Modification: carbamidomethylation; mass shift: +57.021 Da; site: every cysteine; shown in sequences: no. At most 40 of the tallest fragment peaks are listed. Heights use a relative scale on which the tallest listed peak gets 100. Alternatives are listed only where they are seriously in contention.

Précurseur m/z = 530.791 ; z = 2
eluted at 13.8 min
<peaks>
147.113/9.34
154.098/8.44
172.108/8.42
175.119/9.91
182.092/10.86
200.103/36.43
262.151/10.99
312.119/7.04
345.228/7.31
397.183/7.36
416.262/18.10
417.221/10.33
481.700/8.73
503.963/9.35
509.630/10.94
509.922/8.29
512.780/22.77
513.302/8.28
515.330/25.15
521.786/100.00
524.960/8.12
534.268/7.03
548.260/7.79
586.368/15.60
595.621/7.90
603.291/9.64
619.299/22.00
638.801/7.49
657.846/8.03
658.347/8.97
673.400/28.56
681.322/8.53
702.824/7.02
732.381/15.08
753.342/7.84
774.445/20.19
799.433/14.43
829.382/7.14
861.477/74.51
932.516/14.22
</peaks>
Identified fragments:
  521.786 p-H2O^2+
  861.477 y9
  200.103 b2
  673.400 y7
  515.330 y5
  774.445 y8
  416.262 y4
  586.368 y6
  932.516 y10
  182.092 b2-H2O
  175.119 y1
  172.108 a2
  345.228 y3
Hits:
1) QASTSAVAVAR, 99%
Chemical formula: C43H77N15O16
Protein: RPAP1 family, C-terminal protein (TGME49_314530, S8GBW1)
Location: 1927-1937
Species: Toxoplasma gondii
Residues whose order the peaks leave open: V9-A10

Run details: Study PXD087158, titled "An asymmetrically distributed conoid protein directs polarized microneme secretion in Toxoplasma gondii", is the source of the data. The sample was taken from Toxoplasma gondii ME49. Conditions of this sample: extract: streptavidin enrichment of biotinylated proteins, in-gel tryptic digest. The peptides come from proteins digested with trypsin.